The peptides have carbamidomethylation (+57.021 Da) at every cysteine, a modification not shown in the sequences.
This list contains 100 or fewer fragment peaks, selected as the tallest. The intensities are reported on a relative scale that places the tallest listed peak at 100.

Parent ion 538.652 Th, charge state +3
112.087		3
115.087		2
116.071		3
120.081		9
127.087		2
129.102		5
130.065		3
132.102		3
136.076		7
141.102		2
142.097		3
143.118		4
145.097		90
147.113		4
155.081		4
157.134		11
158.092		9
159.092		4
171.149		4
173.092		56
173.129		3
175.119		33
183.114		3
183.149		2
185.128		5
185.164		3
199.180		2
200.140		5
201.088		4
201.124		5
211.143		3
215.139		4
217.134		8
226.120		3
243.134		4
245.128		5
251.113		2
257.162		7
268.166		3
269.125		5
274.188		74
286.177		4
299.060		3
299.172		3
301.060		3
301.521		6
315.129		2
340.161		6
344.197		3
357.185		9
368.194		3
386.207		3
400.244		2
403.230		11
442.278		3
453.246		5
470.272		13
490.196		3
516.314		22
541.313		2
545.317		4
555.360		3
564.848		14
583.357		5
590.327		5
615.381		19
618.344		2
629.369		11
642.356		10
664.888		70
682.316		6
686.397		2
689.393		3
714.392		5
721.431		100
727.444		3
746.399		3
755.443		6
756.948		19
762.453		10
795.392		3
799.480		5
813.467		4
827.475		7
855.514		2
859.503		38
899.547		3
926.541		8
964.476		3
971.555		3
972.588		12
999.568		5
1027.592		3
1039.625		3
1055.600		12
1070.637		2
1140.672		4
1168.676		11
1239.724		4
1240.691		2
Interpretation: TAIAERIPFVIEVR
Chance of being right: 0.99
Alternatives: n/a
Modifications: none
Calculated monoisotopic mass: 1612.9301 Da
Share of listed intensity explained: 75%
Bonds covered: 13 of 13
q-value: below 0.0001
Observed mass: 1612.934 Da
Ion assignments: 112.09 is imm R-NH3, 120.08 is imm F, 145.10 is a2, 155.08 is b2-H2O, 157.13 is AI-CO internal, 158.09 is y1-NH3, 173.09 is b2, 175.12 is y1, 183.15 is IP-CO internal, 185.13 is AI internal, 201.09 is AE internal, 211.14 is IP internal, 215.14 is IE-CO internal, 217.13 is PF-CO internal, 243.13 is IE internal, 245.13 is PF internal, 257.16 is y2-NH3, 268.17 is b3-H2O, 274.19 is y2, 286.18 is b3, 344.20 is PFV internal, 386.21 is y3-NH3, 403.23 is y3, 470.27 is IAER internal, 516.31 is y4, 564.85 is y9++, 615.38 is y5, 629.37 is y10++, 642.36 is b6, 664.89 is y11++, 721.43 is y12++, 727.44 is a7, 755.44 is b7, 756.95 is y13++, 762.45 is y6, 859.50 is y7, 972.59 is y8, 999.57 is b9, 1239.72 is y10-H2O

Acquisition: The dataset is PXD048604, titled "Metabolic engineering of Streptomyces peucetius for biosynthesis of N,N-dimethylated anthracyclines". The sample was sourced from Streptomyces peucetius subsp. caesius. The proteins underwent trypsin digestion. Spectra were recorded on Q Exactive HF using HCD fragmentation.